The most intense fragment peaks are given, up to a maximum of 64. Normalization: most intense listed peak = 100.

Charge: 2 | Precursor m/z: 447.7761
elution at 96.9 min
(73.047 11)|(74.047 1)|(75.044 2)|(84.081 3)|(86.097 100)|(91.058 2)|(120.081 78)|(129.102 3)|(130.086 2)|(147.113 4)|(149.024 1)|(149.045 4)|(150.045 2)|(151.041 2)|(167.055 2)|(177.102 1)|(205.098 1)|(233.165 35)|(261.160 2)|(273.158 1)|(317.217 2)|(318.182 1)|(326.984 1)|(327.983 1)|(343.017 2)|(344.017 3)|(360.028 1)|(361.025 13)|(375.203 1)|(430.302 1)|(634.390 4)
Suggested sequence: LFGFLGLK
P(correct): 99%
Mods: none
Matched intensity: 83%
Protein match: Large ribosomal subunit assembly factor BipA (typA, A0A0B6AM43)
Protein positions: 256-263
Stretches of unproven order: L1-F2, G6-L7
Assignments: {"147.113": "y1+ +K", "317.217": "y3+ +GL", "430.302": "y4+ +L", "634.390": "y6+ +GF", "261.160": "b2+ +LF", "318.182": "b3+ +G", "129.102": "y1-H2O+", "130.086": "y1-NH3+", "233.165": "a2+", "177.102": "int FG-CO", "205.098": "int FG", "375.203": "int GFLG", "84.081": "immonium K-NH3", "86.097": "immonium L/I", "120.081": "immonium F"}

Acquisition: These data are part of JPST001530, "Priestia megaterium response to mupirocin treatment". Sample: Priestia megaterium NBRC 15308 = ATCC 14581. Sample details: strain: NBRC 15308 (ATCC 14581). Digest: trypsin. Spectra from Q Exactive.